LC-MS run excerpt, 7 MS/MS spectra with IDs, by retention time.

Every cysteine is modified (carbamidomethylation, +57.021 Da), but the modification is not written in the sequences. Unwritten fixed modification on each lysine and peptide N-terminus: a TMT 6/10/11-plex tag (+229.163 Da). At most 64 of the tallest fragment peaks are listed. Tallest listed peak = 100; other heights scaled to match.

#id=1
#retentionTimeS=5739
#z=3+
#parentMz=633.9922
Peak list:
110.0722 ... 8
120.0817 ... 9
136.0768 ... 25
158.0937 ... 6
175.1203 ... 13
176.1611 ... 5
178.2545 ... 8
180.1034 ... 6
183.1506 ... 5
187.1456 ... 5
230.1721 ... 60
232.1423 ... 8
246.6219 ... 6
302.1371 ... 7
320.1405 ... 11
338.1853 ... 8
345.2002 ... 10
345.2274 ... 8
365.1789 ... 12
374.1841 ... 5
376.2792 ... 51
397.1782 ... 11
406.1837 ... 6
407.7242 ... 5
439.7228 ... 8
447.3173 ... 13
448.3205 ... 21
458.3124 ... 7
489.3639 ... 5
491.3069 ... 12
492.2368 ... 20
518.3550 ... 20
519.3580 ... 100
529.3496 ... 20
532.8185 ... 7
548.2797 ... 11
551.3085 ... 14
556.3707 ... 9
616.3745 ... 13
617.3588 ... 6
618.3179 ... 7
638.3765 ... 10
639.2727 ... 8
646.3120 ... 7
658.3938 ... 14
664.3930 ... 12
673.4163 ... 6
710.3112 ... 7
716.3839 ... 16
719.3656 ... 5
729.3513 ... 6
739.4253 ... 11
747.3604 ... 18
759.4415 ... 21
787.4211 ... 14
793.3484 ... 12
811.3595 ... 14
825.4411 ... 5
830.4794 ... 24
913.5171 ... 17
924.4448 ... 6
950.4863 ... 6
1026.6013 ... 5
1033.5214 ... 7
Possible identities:
  YSAIPLIDDQGCYR (highly likely)
Peak labels: {"y1": 175.1203, "y2": 338.1853, "b3": 551.3085, "b4": 664.3930, "y1-NH3": 158.0937, "imm Y": 136.0768, "intact tag": 230.1721}

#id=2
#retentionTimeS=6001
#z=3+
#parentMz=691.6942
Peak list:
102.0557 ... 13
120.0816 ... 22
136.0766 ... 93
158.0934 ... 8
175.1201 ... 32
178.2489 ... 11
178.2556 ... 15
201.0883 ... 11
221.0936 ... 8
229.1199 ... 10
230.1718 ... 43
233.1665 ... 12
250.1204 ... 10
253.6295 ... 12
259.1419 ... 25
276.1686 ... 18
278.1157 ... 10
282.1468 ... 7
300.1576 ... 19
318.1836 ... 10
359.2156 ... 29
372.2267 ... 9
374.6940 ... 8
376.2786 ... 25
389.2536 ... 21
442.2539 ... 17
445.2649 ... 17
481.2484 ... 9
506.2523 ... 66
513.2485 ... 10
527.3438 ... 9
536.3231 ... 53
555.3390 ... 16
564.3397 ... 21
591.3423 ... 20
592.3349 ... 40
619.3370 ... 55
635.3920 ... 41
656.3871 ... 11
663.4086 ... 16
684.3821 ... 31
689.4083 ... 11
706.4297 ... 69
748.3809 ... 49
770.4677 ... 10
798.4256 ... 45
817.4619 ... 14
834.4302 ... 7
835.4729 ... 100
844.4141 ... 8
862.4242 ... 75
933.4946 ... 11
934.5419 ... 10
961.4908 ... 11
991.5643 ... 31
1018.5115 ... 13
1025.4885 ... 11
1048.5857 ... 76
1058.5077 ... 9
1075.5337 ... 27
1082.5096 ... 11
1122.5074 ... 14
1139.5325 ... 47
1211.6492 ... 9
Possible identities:
  EM(ox)LENYGGVEAVFITR (almost certain)
Peak labels: {"y1": 175.1201, "y2": 276.1686, "y3": 389.2536, "y4": 536.3231, "y5": 635.3920, "y6": 706.4297, "y7": 835.4729, "y8": 934.5419, "y9": 991.5643, "y10": 1048.5857, "y11": 1211.6492, "b1": 359.2156, "b2": 506.2523, "b3": 619.3370, "b4": 748.3809, "b5": 862.4242, "b6": 1025.4885, "b7": 1082.5096, "b8": 1139.5325, "y1-NH3": 158.0934, "y2-NH3": 259.1419, "y3-NH3": 372.2267, "y6-NH3": 689.4083, "y7-H2O": 817.4619, "b2-CH4SO": 442.2539, "b3-CH4SO": 555.3390, "b4-CH4SO": 684.3821, "b5-CH4SO": 798.4256, "b5-H2O": 844.4141, "b6-CH4SO": 961.4908, "b7-CH4SO": 1018.5115, "b8-CH4SO": 1075.5337, "b8-NH3": 1122.5074, "a3": 591.3423, "a5": 834.4302, "internal EA": 201.0883, "internal YG": 221.0936, "internal VE": 229.1199, "internal NY-CO": 250.1204, "internal NY": 278.1157, "internal VEA-H2O": 282.1468, "internal VEA": 300.1576, "internal AVF": 318.1836, "imm E": 102.0557, "imm F": 120.0816, "imm Y": 136.0766, "intact tag": 230.1718}

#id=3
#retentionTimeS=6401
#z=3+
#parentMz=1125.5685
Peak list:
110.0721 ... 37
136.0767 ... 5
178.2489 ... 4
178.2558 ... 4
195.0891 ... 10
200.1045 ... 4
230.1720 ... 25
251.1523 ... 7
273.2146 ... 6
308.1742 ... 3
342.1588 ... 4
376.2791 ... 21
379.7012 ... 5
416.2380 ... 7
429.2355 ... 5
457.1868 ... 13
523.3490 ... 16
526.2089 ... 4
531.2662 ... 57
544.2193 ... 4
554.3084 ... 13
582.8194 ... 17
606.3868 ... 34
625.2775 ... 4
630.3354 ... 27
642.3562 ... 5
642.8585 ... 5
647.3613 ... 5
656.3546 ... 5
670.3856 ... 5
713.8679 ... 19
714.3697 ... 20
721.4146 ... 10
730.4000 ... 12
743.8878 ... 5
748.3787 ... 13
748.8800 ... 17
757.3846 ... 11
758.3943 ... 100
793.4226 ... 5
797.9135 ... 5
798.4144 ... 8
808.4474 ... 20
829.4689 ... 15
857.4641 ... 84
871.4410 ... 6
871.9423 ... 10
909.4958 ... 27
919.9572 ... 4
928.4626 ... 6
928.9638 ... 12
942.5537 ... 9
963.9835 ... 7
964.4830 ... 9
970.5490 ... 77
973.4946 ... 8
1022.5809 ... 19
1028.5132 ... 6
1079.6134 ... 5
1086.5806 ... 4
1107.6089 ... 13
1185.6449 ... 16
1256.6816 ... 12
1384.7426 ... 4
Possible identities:
  GEDVQVLHGFDSVENAQAYLTSDM(ox)FK (almost certain)
Peak labels: {"y1": 376.2791, "y2": 523.3490, "y3": 670.3856, "y6": 973.4946, "y7": 1086.5806, "b2": 416.2380, "b3": 531.2662, "b4": 630.3354, "b5": 758.3943, "b6": 857.4641, "b7": 970.5490, "b8": 1107.6089, "b8^2+": 554.3084, "b9^2+": 582.8194, "b10^2+": 656.3546, "b11^2+": 713.8679, "b12^2+": 757.3846, "b14^2+": 871.4410, "b15^2+": 928.4626, "b16^2+": 963.9835, "y3-CH4SO": 606.3868, "y4-CH4SO": 721.4146, "y5-CH4SO": 808.4474, "y6-CH4SO": 909.4958, "y7-CH4SO": 1022.5809, "y8-CH4SO": 1185.6449, "y9-CH4SO": 1256.6816, "y10-CH4SO": 1384.7426, "b12-H2O^2+": 748.3787, "b13-H2O^2+": 797.9135, "b15-NH3^2+": 919.9572, "a5": 730.4000, "a6": 829.4689, "a7": 942.5537, "a8": 1079.6134, "internal HG": 195.0891, "internal AQ": 200.1045, "internal LH": 251.1523, "internal LHG": 308.1742, "internal HGF": 342.1588, "internal HGFD": 457.1868, "imm H": 110.0721, "imm Y": 136.0767, "intact tag": 230.1720, "b11^2+ iso1": 714.3697, "b12-H2O^2+ iso1": 748.8800, "b13-H2O^2+ iso1": 798.4144, "b14^2+ iso1": 871.9423, "b15^2+ iso1": 928.9638, "b16^2+ iso1": 964.4830}

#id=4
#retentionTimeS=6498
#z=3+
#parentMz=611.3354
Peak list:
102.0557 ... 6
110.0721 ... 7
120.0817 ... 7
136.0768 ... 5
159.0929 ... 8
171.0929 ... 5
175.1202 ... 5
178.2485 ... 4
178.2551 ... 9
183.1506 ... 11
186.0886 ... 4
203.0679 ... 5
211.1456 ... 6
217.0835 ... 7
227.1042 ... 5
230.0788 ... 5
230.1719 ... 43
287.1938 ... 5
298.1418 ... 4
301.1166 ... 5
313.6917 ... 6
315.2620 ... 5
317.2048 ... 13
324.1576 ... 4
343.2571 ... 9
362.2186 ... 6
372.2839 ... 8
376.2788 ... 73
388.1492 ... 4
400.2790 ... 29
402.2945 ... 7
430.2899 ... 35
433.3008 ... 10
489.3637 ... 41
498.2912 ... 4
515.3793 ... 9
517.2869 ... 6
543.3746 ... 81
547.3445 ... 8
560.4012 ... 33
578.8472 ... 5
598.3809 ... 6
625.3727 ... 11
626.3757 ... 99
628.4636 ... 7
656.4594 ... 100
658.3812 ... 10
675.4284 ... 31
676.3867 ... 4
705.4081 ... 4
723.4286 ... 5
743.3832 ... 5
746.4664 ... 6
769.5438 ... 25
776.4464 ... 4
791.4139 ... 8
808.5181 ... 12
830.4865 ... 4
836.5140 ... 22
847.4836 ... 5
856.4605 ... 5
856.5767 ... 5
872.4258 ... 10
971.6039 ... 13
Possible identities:
  GETPEEIAAFAQALR (highly likely)
Peak labels: {"y1": 175.1202, "y6": 705.4081, "y7": 776.4464, "y8": 847.4836, "b1": 287.1938, "b3": 517.2869, "b5": 743.3832, "b6": 872.4258, "imm E": 102.0557, "imm F": 120.0817, "intact tag": 230.1719}

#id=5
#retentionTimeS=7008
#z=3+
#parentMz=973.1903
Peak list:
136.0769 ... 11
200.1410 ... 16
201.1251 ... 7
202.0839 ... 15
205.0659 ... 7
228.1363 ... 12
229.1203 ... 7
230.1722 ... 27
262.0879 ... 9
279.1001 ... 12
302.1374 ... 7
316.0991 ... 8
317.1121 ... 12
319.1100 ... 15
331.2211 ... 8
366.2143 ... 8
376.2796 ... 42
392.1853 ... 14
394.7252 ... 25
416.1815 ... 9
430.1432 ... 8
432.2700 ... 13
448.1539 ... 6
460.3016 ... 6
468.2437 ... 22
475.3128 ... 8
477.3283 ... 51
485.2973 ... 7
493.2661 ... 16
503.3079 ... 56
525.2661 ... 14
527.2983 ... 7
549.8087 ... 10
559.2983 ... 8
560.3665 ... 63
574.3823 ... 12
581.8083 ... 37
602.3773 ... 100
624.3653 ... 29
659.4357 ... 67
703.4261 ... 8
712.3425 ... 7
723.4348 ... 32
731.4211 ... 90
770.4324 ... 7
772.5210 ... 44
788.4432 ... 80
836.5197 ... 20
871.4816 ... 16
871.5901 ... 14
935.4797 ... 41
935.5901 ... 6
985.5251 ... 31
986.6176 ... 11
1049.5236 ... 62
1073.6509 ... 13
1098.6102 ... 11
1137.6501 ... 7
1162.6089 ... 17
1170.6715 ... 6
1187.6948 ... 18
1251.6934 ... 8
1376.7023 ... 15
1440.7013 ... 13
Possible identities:
  TTAVEGM(ox)NIYDLLNSDVIVM(ox)TK (almost certain)
Peak labels: {"y1": 376.2796, "y2": 477.3283, "y3": 624.3653, "y4": 723.4348, "y5": 836.5197, "y6": 935.5901, "y8": 1137.6501, "y9": 1251.6934, "b1": 331.2211, "b2": 432.2700, "b3": 503.3079, "b4": 602.3773, "b5": 731.4211, "b6": 788.4432, "b7": 935.4797, "b8": 1049.5236, "b9": 1162.6089, "b11": 1440.7013, "y2-NH3": 460.3016, "y3-CH4SO": 560.3665, "y4-CH4SO": 659.4357, "y5-CH4SO": 772.5210, "y6-CH4SO": 871.5901, "y7-CH4SO": 986.6176, "y8-CH4SO": 1073.6509, "y9-CH4SO": 1187.6948, "b3-H2O": 485.2973, "b6-H2O": 770.4324, "b7-CH4SO": 871.4816, "b8-CH4SO": 985.5251, "b9-CH4SO": 1098.6102, "b11-CH4SO": 1376.7023, "a3": 475.3128, "a4": 574.3823, "a5": 703.4261, "internal NI-CO": 200.1410, "internal VE-CO": 201.1251, "internal NS": 202.0839, "internal GM(ox)": 205.0659, "internal NI": 228.1363, "internal VE": 229.1203, "internal M(ox)N": 262.0879, "internal YD": 279.1001, "internal SDV": 302.1374, "internal NSD": 317.1121, "internal GM(ox)N": 319.1100, "internal IYD": 392.1853, "internal NSDV": 416.1815, "internal EGM(ox)N": 448.1539, "imm Y": 136.0769, "intact tag": 230.1722}

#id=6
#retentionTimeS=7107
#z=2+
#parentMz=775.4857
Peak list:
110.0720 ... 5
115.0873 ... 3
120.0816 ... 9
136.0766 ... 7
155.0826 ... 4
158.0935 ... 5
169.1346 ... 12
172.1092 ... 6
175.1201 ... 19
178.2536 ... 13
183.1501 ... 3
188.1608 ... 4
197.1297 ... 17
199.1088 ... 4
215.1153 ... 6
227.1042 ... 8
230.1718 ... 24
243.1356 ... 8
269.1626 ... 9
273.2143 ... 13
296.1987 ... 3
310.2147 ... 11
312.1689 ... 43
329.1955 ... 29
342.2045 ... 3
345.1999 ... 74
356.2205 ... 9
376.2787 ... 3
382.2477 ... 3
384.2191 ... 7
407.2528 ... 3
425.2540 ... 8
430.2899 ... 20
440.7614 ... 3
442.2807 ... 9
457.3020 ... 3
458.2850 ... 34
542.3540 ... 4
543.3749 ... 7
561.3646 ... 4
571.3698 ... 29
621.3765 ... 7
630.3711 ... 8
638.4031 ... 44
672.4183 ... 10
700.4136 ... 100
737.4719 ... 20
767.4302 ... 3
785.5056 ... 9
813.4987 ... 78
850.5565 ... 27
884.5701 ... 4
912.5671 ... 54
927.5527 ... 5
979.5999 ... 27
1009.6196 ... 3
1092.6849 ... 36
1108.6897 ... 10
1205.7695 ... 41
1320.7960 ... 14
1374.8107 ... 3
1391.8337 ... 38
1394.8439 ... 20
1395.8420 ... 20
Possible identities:
  DILEIVPVLPGR (almost certain)
Peak labels: {"y1": 175.1201, "y3": 329.1955, "y4": 442.2807, "y6": 638.4031, "y7": 737.4719, "y8": 850.5565, "y9": 979.5999, "y10": 1092.6849, "y11": 1205.7695, "b1": 345.1999, "b2": 458.2850, "b3": 571.3698, "b4": 700.4136, "b5": 813.4987, "b6": 912.5671, "b7": 1009.6196, "b8": 1108.6897, "y1-NH3": 158.0935, "y2-NH3": 215.1153, "y3-NH3": 312.1689, "y4-NH3": 425.2540, "y6-NH3": 621.3765, "a2": 430.2899, "a3": 543.3749, "a4": 672.4183, "a5": 785.5056, "a6": 884.5701, "internal PG": 155.0826, "internal VP-CO": 169.1346, "internal VP": 197.1297, "internal LE": 243.1356, "internal VPV": 296.1987, "internal IVP": 310.2147, "internal EIV": 342.2045, "internal ILE": 356.2205, "intact tag": 230.1718}

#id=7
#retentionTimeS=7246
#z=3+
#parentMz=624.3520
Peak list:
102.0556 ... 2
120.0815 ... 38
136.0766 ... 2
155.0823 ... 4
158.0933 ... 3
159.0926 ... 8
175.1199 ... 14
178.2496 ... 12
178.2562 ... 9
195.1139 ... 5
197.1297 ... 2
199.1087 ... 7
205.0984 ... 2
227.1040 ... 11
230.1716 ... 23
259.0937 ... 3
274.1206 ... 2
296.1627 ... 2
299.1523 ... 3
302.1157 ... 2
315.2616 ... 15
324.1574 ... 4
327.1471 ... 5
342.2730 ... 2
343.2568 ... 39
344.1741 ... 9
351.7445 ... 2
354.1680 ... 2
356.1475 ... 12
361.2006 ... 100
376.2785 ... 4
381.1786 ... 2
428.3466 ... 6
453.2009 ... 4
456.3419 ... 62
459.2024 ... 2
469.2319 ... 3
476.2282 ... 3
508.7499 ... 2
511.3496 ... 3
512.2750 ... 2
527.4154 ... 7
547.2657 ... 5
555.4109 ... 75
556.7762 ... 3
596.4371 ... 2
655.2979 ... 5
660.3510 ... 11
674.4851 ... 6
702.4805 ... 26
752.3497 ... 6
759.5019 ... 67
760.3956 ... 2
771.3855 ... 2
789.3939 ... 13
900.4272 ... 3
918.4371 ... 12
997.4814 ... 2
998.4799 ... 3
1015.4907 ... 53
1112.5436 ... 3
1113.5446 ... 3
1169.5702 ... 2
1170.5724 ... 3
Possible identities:
  IIVFGPPEELADWR (almost certain)
Peak labels: {"y1": 175.1199, "y2": 361.2006, "y3": 476.2282, "y4": 547.2657, "y5": 660.3510, "y6": 789.3939, "y7": 918.4371, "y8": 1015.4907, "y9": 1112.5436, "y9^2+": 556.7762, "y10": 1169.5702, "b1": 343.2568, "b2": 456.3419, "b3": 555.4109, "b4": 702.4805, "b5": 759.5019, "y1-NH3": 158.0933, "y2-NH3": 344.1741, "y3-NH3": 459.2024, "y6-H2O": 771.3855, "y7-H2O": 900.4272, "y8-H2O": 997.4814, "a1": 315.2616, "a2": 428.3466, "a3": 527.4154, "a4": 674.4851, "internal GP": 155.0823, "internal PP": 195.1139, "internal PE-CO": 199.1087, "internal FG": 205.0984, "internal PE": 227.1040, "internal EE": 259.0937, "internal DW-CO": 274.1206, "internal DW": 302.1157, "internal PPE": 324.1574, "internal PEE": 356.1475, "internal GPPE": 381.1786, "internal PPEE": 453.2009, "internal PEEL": 469.2319, "internal PEELAD": 655.2979, "imm E": 102.0556, "imm F": 120.0815, "imm W": 159.0926, "intact tag": 230.1716, "y9 iso1": 1113.5446}

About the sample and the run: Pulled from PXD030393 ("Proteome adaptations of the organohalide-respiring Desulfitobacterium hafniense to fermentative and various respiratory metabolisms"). Taxonomy: Desulfitobacterium hafniense DCB-2. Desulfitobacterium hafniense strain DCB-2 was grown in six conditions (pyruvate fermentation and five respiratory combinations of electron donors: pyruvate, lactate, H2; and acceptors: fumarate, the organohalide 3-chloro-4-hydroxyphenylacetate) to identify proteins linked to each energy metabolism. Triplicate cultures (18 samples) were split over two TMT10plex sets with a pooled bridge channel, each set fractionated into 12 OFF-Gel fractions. Sample conditions: strain: DCB-2; material: cells; extract: OFF-Gel peptide fraction; fraction: 01. Proteolysis: trypsin. Spectra from Orbitrap Fusion Lumos, fragmentation method HCD.